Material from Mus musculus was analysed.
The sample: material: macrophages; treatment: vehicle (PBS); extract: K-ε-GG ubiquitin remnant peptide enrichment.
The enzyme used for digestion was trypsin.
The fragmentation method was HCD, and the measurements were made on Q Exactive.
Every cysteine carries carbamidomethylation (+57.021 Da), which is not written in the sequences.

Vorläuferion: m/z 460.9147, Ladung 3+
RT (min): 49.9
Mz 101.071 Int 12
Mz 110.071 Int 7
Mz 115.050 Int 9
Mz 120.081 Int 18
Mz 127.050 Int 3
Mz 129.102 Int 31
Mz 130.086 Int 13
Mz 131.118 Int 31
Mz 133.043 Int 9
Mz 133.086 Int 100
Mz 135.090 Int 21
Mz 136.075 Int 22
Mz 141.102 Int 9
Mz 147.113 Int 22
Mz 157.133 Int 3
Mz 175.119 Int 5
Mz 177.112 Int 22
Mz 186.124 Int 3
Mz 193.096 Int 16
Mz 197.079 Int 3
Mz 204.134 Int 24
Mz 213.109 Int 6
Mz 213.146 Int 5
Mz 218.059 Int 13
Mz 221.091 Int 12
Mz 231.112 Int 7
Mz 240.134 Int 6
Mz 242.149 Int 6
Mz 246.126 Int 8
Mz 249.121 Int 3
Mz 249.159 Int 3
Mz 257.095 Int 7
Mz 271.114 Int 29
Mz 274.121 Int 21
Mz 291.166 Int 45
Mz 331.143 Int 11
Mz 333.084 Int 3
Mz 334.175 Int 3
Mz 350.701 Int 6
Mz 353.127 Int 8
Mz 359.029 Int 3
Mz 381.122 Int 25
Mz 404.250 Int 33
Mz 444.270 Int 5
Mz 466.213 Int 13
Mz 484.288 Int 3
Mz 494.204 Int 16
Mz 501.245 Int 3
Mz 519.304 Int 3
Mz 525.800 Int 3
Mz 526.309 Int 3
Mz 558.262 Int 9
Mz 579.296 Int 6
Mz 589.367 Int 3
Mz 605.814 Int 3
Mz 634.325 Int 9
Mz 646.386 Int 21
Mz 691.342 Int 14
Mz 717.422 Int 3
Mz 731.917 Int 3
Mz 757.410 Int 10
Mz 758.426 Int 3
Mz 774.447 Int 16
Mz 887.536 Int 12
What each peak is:
ion	m/z
Imm-Q	101.07
y1-H2O	129.10
y1-NH3	130.09
Imm-C(cam)	133.04
Imm-Y	136.08
y1	147.11
y2-H2O	186.12
y2	204.13
a2	246.13
b2	274.12
y3	291.17
b3	331.14
GYL internal	334.18
CGY internal	381.12
y4	404.25
y7^2	444.27
a4	466.21
LQK[GG] internal	484.29
b4	494.20
y8^2	525.80
y10^2	634.33
y5	646.39
y6	774.45
y7	887.54
Likeliest peptide: LCGYLQK[GG]LSGK
Reliability: 99%
Other possibilities: none found
Formula: C60H101N17O18S
Precursor mass error: -0.6 ppm
Explained intensity: 47%
Bonds covered: 10 of 10
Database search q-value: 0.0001
Protein: TBC1 domain family member 2B (Tbc1d2b, Q3U0J8)
Residues: 37-47